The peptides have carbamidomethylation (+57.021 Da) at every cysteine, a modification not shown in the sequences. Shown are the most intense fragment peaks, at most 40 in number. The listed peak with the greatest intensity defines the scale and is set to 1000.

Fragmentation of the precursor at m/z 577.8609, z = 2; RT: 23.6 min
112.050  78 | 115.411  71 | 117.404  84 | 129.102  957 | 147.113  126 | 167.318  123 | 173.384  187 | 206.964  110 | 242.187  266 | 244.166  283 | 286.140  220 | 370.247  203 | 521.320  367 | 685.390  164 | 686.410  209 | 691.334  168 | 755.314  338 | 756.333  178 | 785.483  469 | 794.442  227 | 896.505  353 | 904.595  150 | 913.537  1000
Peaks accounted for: 129.10 (y1-H2O), 147.11 (y1), 242.19 (b2), 244.17 (y2), 370.25 (b3), 521.32 (y9^2), 686.41 (y6), 785.48 (y7), 896.51 (y8-NH3), 913.54 (y8)
Suggested sequence: IKQVITDLPK [confident, 99%]
Formula: C53H95N13O15
Calculated monoisotopic mass: 1153.7071 Da
Error: +0.2 ppm
Matched intensity: 67%
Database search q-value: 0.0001
Protein match: 1-deoxy-D-xylulose-5-phosphate synthase (dxs, A0A0D8FYS9)
Protein's organism: Ferrimicrobium acidiphilum

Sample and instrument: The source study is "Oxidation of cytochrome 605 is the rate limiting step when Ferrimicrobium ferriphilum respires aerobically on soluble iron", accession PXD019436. The sample derives from Ferrimicrobium acidiphilum DSM 19497. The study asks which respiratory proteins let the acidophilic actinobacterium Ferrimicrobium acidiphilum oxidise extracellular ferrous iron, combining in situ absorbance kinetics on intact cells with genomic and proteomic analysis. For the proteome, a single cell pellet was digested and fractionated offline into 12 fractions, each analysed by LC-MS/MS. Sample conditions: strain: DSM 19497; material: cells. The protein sample was treated with trypsin for digestion. Instrument: Orbitrap Fusion, HCD.